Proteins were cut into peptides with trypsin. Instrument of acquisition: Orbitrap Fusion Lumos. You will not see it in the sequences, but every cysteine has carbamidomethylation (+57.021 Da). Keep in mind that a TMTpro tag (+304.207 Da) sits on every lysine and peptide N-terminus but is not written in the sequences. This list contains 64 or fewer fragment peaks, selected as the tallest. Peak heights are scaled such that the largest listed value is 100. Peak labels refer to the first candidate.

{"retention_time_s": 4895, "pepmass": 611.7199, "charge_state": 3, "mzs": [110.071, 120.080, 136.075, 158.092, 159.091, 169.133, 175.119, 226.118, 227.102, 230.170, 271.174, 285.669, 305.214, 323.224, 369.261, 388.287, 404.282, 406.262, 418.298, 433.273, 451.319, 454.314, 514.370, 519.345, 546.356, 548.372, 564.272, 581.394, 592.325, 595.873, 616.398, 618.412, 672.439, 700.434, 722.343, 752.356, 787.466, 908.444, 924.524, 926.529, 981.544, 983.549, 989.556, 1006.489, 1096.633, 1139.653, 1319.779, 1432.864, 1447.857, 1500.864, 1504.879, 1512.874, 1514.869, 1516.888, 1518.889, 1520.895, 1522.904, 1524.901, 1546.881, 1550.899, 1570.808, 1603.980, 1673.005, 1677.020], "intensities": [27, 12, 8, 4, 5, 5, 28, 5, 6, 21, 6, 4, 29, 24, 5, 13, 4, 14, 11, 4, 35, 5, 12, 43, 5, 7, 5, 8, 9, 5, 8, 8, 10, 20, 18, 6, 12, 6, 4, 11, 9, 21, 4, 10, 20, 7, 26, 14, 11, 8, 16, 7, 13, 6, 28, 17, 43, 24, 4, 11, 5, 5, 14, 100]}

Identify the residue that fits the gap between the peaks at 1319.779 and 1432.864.
The spacing of 113.085 matches leucine or isoleucine (L/I), whose residue mass is 113.084.

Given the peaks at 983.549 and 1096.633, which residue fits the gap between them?
Delta = 113.084; match: leucine or isoleucine (L/I) (residue mass 113.084).

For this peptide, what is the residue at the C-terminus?
Arginine, symbol R.

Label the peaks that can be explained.
mz,ion
175.12,y1 +R
514.37,y4 +LLI
700.43,y6 +GE
926.53,y8 +PE
983.55,y9 +G
1096.63,y10 +L
369.26,b1++ +K
454.31,b3++ +LG
595.87,b6++ +PEG
1319.78,b7 +E
1432.86,b8 +L
158.09,y1-NH3
271.17,y2-NH3
305.21,tag ion

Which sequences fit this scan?
KLGPEGELLIR [almost certain]

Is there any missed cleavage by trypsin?
1 in total, after K1.